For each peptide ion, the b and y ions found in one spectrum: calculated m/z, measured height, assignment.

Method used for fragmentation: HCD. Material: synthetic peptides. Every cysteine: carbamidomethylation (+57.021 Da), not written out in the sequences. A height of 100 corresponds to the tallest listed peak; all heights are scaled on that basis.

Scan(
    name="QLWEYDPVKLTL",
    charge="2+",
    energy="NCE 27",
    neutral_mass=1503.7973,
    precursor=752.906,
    peaks=[
    (132.102, 16, "y1+"),
    (233.150, 35, "y2+"),
    (242.150, 46, "b2+"),
    (346.234, 6, "y3+"),
    (428.229, 24, "b3+"),
    (474.329, 30, "y4+"),
    (557.272, 10, "b4+"),
    (580.293, 8, "b9++"),
    (632.335, 11, "y10++"),
    (636.835, 7, "b10++"),
    (670.450, 62, "y6+"),
    (687.359, 17, "b11++"),
    (720.335, 7, "b5+"),
    (785.477, 31, "y7+"),
    (835.362, 16, "b6+"),
    (948.540, 34, "y8+"),
    (1031.483, 32, "b8+"),
    (1077.583, 34, "y9+"),
    (1263.662, 100, "y10+"),
    (1272.662, 15, "b10+")
]
)

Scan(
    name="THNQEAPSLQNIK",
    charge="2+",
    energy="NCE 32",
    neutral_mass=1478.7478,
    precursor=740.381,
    peaks=[
    (147.113, 13, "y1+"),
    (239.114, 100, "b2+"),
    (260.197, 8, "y2+"),
    (353.157, 22, "b3+"),
    (374.240, 13, "y3+"),
    (433.194, 2, "b8++"),
    (481.215, 14, "b4+"),
    (489.736, 1, "b9++"),
    (502.298, 12, "y4+"),
    (553.765, 2, "b10++"),
    (610.258, 17, "b5+"),
    (610.786, 4, "b11++"),
    (615.382, 6, "y5+"),
    (667.328, 2, "b12++"),
    (681.295, 26, "b6+"),
    (689.857, 17, "y12++"),
    (702.414, 4, "y6+"),
    (799.467, 58, "y7+"),
    (865.380, 5, "b8+"),
    (870.504, 29, "y8+"),
    (978.464, 7, "b9+"),
    (999.547, 16, "y9+"),
    (1106.522, 5, "b10+"),
    (1127.605, 10, "y10+"),
    (1220.565, 6, "b11+"),
    (1241.648, 41, "y11+"),
    (1333.650, 2, "b12+")
]
)

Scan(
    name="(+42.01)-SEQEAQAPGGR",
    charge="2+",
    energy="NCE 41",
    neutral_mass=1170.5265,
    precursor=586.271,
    peaks=[
    (130.050, 23, "b1+"),
    (175.119, 22, "y1+"),
    (229.130, 10, "y5++"),
    (232.140, 4, "y2+"),
    (259.092, 7, "b2+"),
    (289.162, 7, "y3+"),
    (386.215, 100, "y4+"),
    (387.151, 17, "b3+"),
    (457.252, 57, "y5+"),
    (516.194, 16, "b4+"),
    (585.310, 30, "y6+"),
    (587.231, 2, "b5+"),
    (656.347, 57, "y7+"),
    (785.390, 33, "y8+"),
    (913.449, 8, "y9+")
]
)

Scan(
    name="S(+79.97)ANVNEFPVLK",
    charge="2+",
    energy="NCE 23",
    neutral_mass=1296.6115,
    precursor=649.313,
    peaks=[
    (147.113, 14, "y1+"),
    (239.043, 5, "b2+"),
    (260.197, 10, "y2+"),
    (353.086, 16, "b3+"),
    (359.265, 3, "y3+"),
    (452.154, 21, "b4+"),
    (456.318, 45, "y4+"),
    (473.274, 3, "y8++"),
    (530.295, 17, "y9++"),
    (566.197, 2, "b5+"),
    (603.386, 32, "y5+"),
    (695.240, 7, "b6+"),
    (732.429, 24, "y6+"),
    (842.308, 5, "b7+"),
    (846.472, 100, "y7+"),
    (945.540, 47, "y8+"),
    (1059.583, 9, "y9+"),
    (1151.513, 2, "b10+")
]
)

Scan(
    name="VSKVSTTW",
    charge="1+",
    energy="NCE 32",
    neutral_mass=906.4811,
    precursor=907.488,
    peaks=[
    (187.108, 13, "b2+"),
    (205.097, 11, "y1+"),
    (306.145, 24, "y2+"),
    (315.203, 63, "b3+"),
    (414.271, 100, "b4+"),
    (501.303, 25, "b5+"),
    (602.351, 13, "b6+"),
    (703.398, 16, "b7+"),
    (721.388, 15, "y6+"),
    (808.420, 9, "y7+")
]
)

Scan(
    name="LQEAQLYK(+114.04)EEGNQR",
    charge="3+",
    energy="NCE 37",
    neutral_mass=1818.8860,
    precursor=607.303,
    peaks=[
    (175.119, 15, "y1+"),
    (242.150, 34, "b2+"),
    (303.178, 9, "y2+"),
    (371.193, 9, "b3+"),
    (417.220, 6, "y3+"),
    (442.230, 11, "b4+"),
    (474.242, 55, "y4+"),
    (487.736, 8, "y7++"),
    (569.268, 6, "y8++"),
    (570.288, 6, "b5+"),
    (603.284, 61, "y5+"),
    (683.372, 3, "b6+"),
    (732.327, 100, "y6+"),
    (974.465, 59, "y7+"),
    (1137.528, 56, "y8+"),
    (1250.612, 25, "y9+"),
    (1378.671, 3, "y10+"),
    (1449.708, 3, "y11+")
]
)

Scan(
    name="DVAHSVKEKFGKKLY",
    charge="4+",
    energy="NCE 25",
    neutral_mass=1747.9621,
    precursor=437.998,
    peaks=[
    (182.081, 3, "y1+"),
    (215.103, 6, "b2+"),
    (442.931, 1, "y11+++"),
    (488.617, 9, "y12+++"),
    (512.296, 100, "y13+++"),
    (523.303, 3, "b14+++"),
    (545.319, 5, "y14+++"),
    (570.842, 2, "y9++"),
    (608.377, 1, "y5+"),
    (663.893, 8, "y11++")
]
)

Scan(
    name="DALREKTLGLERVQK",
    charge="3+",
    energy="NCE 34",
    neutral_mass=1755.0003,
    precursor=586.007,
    peaks=[
    (147.113, 52, "y1+"),
    (187.071, 19, "b2+"),
    (265.674, 2, "y4++"),
    (275.171, 5, "y2+"),
    (300.155, 4, "b3+"),
    (357.201, 2, "b6++"),
    (374.240, 3, "y3+"),
    (386.737, 6, "y6++"),
    (407.725, 45, "b7++"),
    (415.248, 16, "y7++"),
    (456.257, 17, "b4+"),
    (464.267, 17, "b8++"),
    (471.790, 19, "y8++"),
    (492.777, 4, "b9++"),
    (522.314, 9, "y9++"),
    (530.341, 12, "y4+"),
    (549.319, 2, "b10++"),
    (585.299, 22, "b5+"),
    (613.841, 2, "b11++"),
    (650.883, 1, "y11++"),
    (659.383, 32, "y5+"),
    (691.891, 17, "b12++"),
    (713.394, 48, "b6+"),
    (728.933, 5, "y12++"),
    (741.425, 8, "b13++"),
    (772.468, 20, "y6+"),
    (785.475, 8, "y13++"),
    (805.455, 22, "b14++"),
    (814.442, 36, "b7+"),
    (820.994, 1, "y14++"),
    (829.489, 100, "y7+"),
    (927.526, 4, "b8+"),
    (942.573, 20, "y8+"),
    (984.547, 3, "b9+"),
    (1043.621, 6, "y9+")
]
)

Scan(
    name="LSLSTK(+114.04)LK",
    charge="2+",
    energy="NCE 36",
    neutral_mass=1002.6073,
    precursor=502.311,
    peaks=[
    (147.113, 8, "y1+"),
    (201.123, 47, "b2+"),
    (260.197, 11, "y2+"),
    (502.335, 35, "y3+"),
    (603.382, 38, "y4+"),
    (690.414, 100, "y5+"),
    (744.425, 6, "b6+"),
    (803.499, 47, "y6+"),
    (890.531, 57, "y7+")
]
)

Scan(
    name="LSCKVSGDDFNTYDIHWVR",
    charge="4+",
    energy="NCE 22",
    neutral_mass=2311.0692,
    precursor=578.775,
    peaks=[
    (201.123, 27, "b2+"),
    (299.166, 8, "y4++"),
    (355.708, 19, "y5++"),
    (424.203, 4, "b8++"),
    (460.267, 8, "y3+"),
    (481.716, 15, "b9++"),
    (494.754, 12, "y7++"),
    (545.277, 27, "y8++"),
    (555.250, 8, "b10++"),
    (588.317, 4, "b5+"),
    (597.326, 8, "y4+"),
    (602.299, 54, "y9++"),
    (612.272, 8, "b11++"),
    (651.315, 8, "y16+++"),
    (675.349, 4, "b6+"),
    (675.833, 19, "y10++"),
    (704.658, 81, "y17+++"),
    (733.347, 12, "y11++"),
    (733.669, 100, "y18+++"),
    (790.860, 4, "y12++"),
    (801.841, 4, "b14++"),
    (819.371, 8, "y13++"),
    (825.437, 4, "y6+"),
    (862.887, 8, "y14++"),
    (912.421, 4, "y15++"),
    (962.425, 15, "b9+")
]
)

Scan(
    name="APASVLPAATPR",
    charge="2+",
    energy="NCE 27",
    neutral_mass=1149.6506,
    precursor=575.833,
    peaks=[
    (169.097, 16, "b2+"),
    (240.134, 13, "b3+"),
    (272.172, 2, "y2+"),
    (306.677, 2, "y6++"),
    (327.166, 9, "b4+"),
    (363.219, 1, "y7++"),
    (373.219, 2, "y3+"),
    (426.235, 14, "b5+"),
    (444.257, 4, "y4+"),
    (515.294, 2, "y5+"),
    (539.319, 21, "b6+"),
    (540.314, 27, "y11++"),
    (612.346, 100, "y6+"),
    (725.430, 42, "y7+"),
    (824.499, 13, "y8+"),
    (911.531, 18, "y9+"),
    (982.568, 18, "y10+")
]
)